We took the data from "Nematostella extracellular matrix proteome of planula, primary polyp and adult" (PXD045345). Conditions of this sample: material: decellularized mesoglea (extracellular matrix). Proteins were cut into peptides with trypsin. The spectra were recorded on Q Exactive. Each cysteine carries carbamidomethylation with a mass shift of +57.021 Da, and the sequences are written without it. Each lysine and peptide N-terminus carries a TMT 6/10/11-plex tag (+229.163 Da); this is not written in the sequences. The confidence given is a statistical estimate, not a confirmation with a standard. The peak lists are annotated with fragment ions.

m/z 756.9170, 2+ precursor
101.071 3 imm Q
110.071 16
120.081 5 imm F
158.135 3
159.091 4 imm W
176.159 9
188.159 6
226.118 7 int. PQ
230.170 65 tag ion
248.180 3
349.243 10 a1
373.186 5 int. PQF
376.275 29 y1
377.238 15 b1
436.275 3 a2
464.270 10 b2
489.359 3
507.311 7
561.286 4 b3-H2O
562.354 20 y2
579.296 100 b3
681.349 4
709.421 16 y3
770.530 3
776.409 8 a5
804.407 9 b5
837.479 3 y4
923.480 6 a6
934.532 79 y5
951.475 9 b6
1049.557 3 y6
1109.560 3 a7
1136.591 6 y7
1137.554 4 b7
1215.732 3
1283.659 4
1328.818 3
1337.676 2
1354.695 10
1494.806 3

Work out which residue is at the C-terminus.
Lysine [K].

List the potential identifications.
FSDPQFWK
Chance of being right: 0.99

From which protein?
Antho-RFamide neuropeptides type 2 (NEMVEDRAFT_v1g1374, A7RPH2), residues 40 to 47.

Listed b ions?
b1, b2, b3, b5, b6 and b7.

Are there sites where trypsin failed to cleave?
There are none.